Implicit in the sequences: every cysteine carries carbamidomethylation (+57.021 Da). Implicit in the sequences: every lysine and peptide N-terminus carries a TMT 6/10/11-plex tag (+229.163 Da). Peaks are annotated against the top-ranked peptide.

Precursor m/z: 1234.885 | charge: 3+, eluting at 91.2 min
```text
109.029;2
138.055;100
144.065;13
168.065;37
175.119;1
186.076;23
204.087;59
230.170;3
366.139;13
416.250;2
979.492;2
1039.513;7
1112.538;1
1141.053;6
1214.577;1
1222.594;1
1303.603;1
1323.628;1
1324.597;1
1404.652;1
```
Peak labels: no ion series assigned
Plausible peptides: unassigned
Neutral mass: 3701.633 Da

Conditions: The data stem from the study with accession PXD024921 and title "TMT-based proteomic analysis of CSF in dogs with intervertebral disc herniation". Sampled organism(s): Canis lupus familiaris. Conditions of this sample: material: cerebrospinal fluid; multiplexed groups: intervertebral disc herniation and healthy control, with pooled internal standard. The proteins were cleaved with trypsin. Instrument of acquisition: Q Exactive Plus.